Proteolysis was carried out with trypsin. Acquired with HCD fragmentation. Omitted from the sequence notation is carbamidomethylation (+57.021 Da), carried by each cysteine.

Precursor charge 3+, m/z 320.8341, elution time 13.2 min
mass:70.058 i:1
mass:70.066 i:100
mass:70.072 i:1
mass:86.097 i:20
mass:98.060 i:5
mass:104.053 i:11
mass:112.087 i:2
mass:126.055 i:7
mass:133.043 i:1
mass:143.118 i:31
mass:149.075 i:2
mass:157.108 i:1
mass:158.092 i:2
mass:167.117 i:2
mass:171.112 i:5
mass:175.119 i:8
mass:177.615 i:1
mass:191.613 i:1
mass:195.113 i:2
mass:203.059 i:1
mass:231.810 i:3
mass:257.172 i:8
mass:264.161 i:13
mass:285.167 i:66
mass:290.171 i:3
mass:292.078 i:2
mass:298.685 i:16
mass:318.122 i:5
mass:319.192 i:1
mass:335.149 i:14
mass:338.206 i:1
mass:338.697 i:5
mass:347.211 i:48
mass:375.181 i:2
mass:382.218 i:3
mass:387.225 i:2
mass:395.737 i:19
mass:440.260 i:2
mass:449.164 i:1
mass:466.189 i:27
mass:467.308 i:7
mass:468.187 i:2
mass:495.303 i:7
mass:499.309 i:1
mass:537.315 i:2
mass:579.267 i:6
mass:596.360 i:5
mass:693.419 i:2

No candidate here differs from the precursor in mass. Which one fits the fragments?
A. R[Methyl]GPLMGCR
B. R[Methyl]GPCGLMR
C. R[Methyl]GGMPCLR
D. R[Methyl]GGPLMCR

D

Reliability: 0.99
Explained peaks:
* 70.066 = immonium P
* 86.097 = immonium L/I
* 104.053 = immonium M
* 112.087 = immonium R-NH3
* 133.043 = immonium C(cam)
* 157.108 = y1-H2O
* 158.092 = y1-NH3
* 175.119 = y1
* 191.613 = b4++
* 257.172 = a3
* 285.167 = b3
* 292.078 = MC internal
* 318.122 = y2-NH3
* 335.149 = y2
* 382.218 = b4
* 449.164 = y3-NH3
* 466.189 = y3
* 467.308 = a5
* 495.303 = b5
* 579.267 = y4